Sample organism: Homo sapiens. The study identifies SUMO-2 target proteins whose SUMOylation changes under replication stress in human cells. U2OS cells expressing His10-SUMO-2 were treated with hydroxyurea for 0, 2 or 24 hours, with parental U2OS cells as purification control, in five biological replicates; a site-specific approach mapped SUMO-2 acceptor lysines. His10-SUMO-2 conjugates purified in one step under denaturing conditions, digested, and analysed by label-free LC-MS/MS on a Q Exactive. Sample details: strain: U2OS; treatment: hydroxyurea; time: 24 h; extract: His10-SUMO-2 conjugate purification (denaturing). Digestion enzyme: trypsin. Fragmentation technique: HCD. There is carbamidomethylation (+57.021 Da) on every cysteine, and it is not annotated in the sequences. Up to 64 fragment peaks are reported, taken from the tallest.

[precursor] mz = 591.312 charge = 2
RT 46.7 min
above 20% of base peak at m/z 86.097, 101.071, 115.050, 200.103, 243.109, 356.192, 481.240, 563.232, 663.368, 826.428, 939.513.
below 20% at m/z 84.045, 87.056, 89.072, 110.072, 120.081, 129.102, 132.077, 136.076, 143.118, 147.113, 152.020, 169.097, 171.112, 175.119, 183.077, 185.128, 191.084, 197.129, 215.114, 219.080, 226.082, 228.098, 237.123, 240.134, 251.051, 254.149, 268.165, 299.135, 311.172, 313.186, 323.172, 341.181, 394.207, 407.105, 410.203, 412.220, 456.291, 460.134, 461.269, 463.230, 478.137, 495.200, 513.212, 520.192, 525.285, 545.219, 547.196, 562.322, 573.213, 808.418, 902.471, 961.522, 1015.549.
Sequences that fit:
1. (+43.01)-AQLYTTNTVK (99%)
Chemical formula: C51H84N14O18
Calculated mass: 1180.6088 Da
Organism: Homo sapiens
Neutral mass: 1180.609 Da
Stretches of unproven order: N7-V9
Fragment matches:
m/z 84.045: immonium Q-NH3
m/z 86.097: immonium L/I
m/z 87.056: a1+
m/z 101.071: immonium Q
m/z 115.050: b1+
m/z 129.102: y1-H2O+
m/z 136.076: immonium Y
m/z 147.113: y1+
m/z 215.114: a2+
m/z 226.082: b2-NH3+
m/z 243.109: b2+
m/z 356.192: b3+
m/z 461.269: y4+
m/z 525.285: y9-H2O++
m/z 562.322: y5+
m/z 663.368: y6+
m/z 808.418: y7-H2O+
m/z 826.428: y7+
m/z 939.513: y8+